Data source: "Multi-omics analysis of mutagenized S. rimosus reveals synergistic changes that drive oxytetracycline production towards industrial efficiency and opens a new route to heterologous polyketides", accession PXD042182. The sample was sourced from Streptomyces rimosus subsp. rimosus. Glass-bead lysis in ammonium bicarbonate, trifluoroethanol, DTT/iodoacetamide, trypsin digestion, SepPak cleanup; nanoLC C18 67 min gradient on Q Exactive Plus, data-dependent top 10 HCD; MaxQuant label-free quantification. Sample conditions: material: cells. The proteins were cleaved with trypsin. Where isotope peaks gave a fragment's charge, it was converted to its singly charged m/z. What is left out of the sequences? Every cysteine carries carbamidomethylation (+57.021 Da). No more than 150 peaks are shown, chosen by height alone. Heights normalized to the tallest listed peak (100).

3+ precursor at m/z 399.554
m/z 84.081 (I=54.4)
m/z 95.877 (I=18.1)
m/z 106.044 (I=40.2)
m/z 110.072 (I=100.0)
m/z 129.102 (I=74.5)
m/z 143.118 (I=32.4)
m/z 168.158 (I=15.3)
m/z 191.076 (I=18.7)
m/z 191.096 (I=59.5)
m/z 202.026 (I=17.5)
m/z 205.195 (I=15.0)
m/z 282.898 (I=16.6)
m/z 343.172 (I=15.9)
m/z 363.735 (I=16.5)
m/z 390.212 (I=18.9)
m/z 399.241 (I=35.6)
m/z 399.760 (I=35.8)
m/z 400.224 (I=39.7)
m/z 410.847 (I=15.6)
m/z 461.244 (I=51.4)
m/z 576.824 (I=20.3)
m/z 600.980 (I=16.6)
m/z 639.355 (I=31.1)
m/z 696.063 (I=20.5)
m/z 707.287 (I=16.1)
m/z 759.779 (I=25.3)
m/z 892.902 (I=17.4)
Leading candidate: ADRPAKPAGTGR
Assignment confidence: very likely
Monoisotopic mass: 1195.6422 Da | Matched intensity: 20% | Bonds covered: 4 of 11 | Protein match: Uncharacterized protein (SRIMR7_15370, A0ABY3Z097) | Position in protein: 623-634 | Taxon: Streptomyces rimosus | Precursor neutral mass: 1195.640 Da | Stretches of unproven order: A1-R3, P4-K6, G9-R12
Identified fragments:
* 84.081 = immonium K-NH3
* 343.172 = b3+
* 390.212 = y4+
* 461.244 = y5+
* 639.355 = b6+